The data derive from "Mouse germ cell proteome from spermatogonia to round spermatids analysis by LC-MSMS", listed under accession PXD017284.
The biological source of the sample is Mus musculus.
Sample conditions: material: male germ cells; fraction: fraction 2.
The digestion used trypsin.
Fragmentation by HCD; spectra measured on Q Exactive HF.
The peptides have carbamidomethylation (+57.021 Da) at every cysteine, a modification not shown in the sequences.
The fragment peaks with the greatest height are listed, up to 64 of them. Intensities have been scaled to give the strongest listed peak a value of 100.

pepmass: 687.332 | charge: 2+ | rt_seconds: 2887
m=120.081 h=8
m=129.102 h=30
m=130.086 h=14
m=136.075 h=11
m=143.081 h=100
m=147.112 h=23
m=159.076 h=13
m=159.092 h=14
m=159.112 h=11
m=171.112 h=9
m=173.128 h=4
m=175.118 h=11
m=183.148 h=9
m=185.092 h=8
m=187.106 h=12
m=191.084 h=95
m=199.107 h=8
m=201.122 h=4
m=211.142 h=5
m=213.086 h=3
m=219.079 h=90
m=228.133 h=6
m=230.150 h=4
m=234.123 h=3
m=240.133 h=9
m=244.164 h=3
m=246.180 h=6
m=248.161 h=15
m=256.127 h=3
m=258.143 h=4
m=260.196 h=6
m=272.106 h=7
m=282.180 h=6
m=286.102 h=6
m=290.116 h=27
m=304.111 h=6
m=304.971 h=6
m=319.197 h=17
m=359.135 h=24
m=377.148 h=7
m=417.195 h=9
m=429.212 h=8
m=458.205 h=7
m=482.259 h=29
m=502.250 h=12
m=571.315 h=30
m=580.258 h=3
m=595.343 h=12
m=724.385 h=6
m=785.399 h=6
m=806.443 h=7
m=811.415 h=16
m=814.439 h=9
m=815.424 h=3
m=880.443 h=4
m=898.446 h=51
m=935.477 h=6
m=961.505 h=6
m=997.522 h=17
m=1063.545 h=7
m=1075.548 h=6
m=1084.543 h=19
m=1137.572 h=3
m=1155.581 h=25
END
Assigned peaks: 129.10 -> y1-H2O, 130.09 -> y1-NH3, 136.08 -> Imm-Y, 147.11 -> y1, 159.08 -> int. AS, 191.08 -> a2, 219.08 -> b2, 230.15 -> y2-H2O, 240.13 -> int. ASV-H2O, 248.16 -> y2, 258.14 -> int. ASV, 272.11 -> b3-H2O, 286.10 -> int. SSE-H2O, 290.12 -> b3, 304.11 -> int. SSE, 319.20 -> y3, 359.14 -> b4-H2O, 377.15 -> b4, 417.20 -> int. SSEI, 458.21 -> b5-H2O, 482.26 -> y4, 595.34 -> y5, 724.39 -> y6, 811.42 -> y7, 880.44 -> y8-H2O, 898.45 -> y8, 997.52 -> y9, 1084.54 -> y10, 1137.57 -> y11-H2O, 1155.58 -> y11
Best match: SMASVSSEIYATK
Est. probability: 99%
Other contenders: none found
Modifications: none | Elemental formula: C58H96N14O22S | Calculated mass: 1372.6544 Da | From protein: Inactive serine/threonine-protein kinase TEX14 (Tex14, Q7M6U3) | Residues: 902-914 | Neutral mass: 1372.649 Da | Order not shown by the fragments: S1-M2
Likely co-fragmented peptide: VSLNFKDPEAVR (2+, m/z 687.87): 175.12 -> y1, 187.11 -> b2, 571.32 -> y5, 814.44 -> y7, 961.51 -> y8, 1075.55 -> y9